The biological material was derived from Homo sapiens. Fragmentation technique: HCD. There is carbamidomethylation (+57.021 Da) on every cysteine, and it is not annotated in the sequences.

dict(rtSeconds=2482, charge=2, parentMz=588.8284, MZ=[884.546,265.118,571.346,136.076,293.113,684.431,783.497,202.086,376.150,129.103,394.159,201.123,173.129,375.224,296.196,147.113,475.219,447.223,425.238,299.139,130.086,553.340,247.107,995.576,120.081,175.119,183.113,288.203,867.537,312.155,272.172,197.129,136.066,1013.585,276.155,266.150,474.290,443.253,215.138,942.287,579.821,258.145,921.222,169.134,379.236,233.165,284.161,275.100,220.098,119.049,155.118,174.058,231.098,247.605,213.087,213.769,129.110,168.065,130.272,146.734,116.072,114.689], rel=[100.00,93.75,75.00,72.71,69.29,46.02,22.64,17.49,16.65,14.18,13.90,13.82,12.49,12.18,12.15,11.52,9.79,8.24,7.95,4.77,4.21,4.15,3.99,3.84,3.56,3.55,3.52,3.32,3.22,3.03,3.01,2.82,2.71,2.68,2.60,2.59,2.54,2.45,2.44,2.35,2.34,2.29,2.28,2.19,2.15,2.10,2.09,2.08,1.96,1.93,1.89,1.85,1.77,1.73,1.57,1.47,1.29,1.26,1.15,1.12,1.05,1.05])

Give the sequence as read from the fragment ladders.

Precursor: m/z 588.8284; charge: 2+; neutral mass: 1175.642 Da.

y series, reading in from the C-terminus, initial value water plus a proton (19.018):
y1 147.113: +128.095 = K
y2 276.155: +129.042 = E
y3 375.224: +99.069 = V
y4 474.290: +99.066 = V
y5 571.346: +97.056 = P
y6 684.431: +113.085 = L/I
y7 783.497: +99.066 = V
y8 884.546: +101.049 = T
y9 1013.585: +129.039 = E
Intact peptide (MH+) less the final y ion: 163.06 = Y

The b ladder begins at 1.007 (a proton) and is read from the N-terminus:
b2 293.113: +292.106 = a gap that fits E + Y (order open)
b3 394.159: +101.046 = T

YETVLPVVEK is the matched peptide, and its calculated mass is 1175.644 Da. The steps do not tell L from I, so the letters chosen there are not shown by the ladders.

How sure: near certain
Peak assignments:
m/z 147.113: y1
m/z 276.155: y2
m/z 375.224: y3
m/z 474.290: y4
m/z 571.346: y5
m/z 684.431: y6
m/z 783.497: y7
m/z 884.546: y8
m/z 1013.585: y9
m/z 293.113: b2
m/z 394.159: b3
m/z 129.103: y1-H2O
m/z 130.086: y1-NH3
m/z 258.145: y2-H2O
m/z 553.340: y5-H2O
m/z 995.576: y9-H2O
m/z 275.100: b2-H2O
m/z 376.150: b3-H2O
m/z 475.219: b4-H2O
m/z 265.118: a2
m/z 579.821: parent-H2O++
m/z 169.134: internal PV-CO
m/z 173.129: internal TV-CO
m/z 183.113: internal TV-H2O
m/z 197.129: internal PV
m/z 201.123: internal TV
m/z 213.087: internal ET-H2O
m/z 231.098: internal ET
m/z 296.196: internal PVV
m/z 425.238: internal PVVE
m/z 443.253: internal ETVL
m/z 136.076: imm(Y)